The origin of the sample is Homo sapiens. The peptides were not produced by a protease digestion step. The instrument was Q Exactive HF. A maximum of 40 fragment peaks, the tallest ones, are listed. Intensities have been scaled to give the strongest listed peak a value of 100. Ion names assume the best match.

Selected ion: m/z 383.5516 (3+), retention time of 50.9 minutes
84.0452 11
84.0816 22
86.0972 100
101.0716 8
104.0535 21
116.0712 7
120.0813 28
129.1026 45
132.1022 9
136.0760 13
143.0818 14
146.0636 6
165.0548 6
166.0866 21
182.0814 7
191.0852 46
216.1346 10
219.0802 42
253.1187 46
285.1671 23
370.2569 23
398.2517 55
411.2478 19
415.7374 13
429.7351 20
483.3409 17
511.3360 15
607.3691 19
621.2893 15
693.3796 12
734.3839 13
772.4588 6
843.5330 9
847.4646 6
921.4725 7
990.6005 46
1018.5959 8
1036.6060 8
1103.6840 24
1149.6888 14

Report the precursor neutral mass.
1147.633 Da, from (m/z − 1.00728) × 3.

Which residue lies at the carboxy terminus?
The residue is phenylalanine (F).

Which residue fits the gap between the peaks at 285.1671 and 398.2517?
The spacing comes out at 113.0846. That corresponds to leucine or isoleucine (L/I), residue mass 113.0841.

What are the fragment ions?
y1 +F (166.0866), b2 +RQ (285.1671), b3 +L (398.2517), b4 +I (511.3360), y5-NH3 (621.2893), y6-NH3 (734.3839), y7-NH3 (847.4646), a3 (370.2569), a4 (483.3409), imm E-H2O (84.0452), imm K-NH3 (84.0816), imm L/I (86.0972), imm Q (101.0716), imm F (120.0813)

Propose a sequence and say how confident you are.
RQLIQESKF - 0.98